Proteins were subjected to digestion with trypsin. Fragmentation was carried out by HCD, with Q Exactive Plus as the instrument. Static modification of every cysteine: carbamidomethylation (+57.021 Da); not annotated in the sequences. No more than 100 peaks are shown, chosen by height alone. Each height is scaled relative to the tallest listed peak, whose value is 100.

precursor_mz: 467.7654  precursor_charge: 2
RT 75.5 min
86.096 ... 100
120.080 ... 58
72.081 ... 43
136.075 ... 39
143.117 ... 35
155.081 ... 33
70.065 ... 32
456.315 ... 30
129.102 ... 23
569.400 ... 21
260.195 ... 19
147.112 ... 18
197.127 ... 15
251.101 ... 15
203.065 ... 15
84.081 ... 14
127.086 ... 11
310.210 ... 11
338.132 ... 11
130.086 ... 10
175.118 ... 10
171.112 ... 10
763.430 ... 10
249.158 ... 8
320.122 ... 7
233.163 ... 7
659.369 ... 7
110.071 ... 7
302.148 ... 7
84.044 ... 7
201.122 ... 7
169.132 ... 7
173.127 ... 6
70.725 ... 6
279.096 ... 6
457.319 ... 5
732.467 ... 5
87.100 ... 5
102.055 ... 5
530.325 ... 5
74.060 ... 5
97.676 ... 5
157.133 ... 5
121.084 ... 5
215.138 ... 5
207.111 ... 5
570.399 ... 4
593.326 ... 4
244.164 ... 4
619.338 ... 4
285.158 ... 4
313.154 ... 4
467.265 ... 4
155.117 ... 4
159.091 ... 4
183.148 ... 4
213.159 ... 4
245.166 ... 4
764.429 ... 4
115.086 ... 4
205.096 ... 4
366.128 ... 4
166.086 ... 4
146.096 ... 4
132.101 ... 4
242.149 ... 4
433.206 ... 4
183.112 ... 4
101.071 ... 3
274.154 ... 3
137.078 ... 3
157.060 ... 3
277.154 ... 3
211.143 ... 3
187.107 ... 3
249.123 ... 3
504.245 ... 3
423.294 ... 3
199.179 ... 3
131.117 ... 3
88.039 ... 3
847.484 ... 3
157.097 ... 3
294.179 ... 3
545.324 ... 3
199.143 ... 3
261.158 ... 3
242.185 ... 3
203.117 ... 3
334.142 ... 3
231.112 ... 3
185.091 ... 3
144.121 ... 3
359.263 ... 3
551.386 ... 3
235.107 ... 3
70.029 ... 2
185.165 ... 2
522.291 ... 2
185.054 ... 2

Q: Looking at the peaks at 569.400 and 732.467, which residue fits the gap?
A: With a residue mass of 163.063, tyrosine (Y) matches the gap of 163.067.

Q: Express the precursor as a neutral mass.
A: 933.516 Da [(m/z − 1.00728) × 2].

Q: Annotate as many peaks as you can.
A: 147.112 y1 | 260.195 y2 | 359.263 y3 | 456.315 y4 | 569.400 y5 | 732.467 y6 | 847.484 y7 | 203.065 b2 | 366.128 b3 | 129.102 y1-H2O | 130.086 y1-NH3 | 242.185 y2-H2O | 185.054 b2-H2O | 338.132 a3 | 169.132 int(PV-CO) | 183.148 int(LP-CO) | 185.165 int(VI-CO) | 197.127 int(PV) | 211.143 int(LP) | 213.159 int(VI) | 249.158 int(YL-CO) | 251.101 int(N(+0.98)Y-CO) | 277.154 int(YL) | 279.096 int(N(+0.98)Y) | 310.210 int(LPV) | 423.294 int(LPVI) | 70.065 immonium P | 72.081 immonium V | 84.081 immonium K-NH3 | 86.096 immonium L/I | 136.075 immonium Y | 87.100 immonium L/I isotope | 137.078 immonium Y isotope | 457.319 y4 isotope | 570.399 y5 isotope

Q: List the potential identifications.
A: SN(+0.98)YLPVIK (prob. 99%)

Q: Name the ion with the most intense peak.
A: Ion immonium L/I is the peak at m/z 86.096: the immonium ion of leucine or isoleucine.

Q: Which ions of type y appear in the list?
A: y1, y2, y3, y4, y5, y6 and y7.

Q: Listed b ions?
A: b2 and b3.

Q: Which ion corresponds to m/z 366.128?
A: The peak at m/z 366.128 belongs to b3, i.e. the first 3 residues (SNY), charge 1+.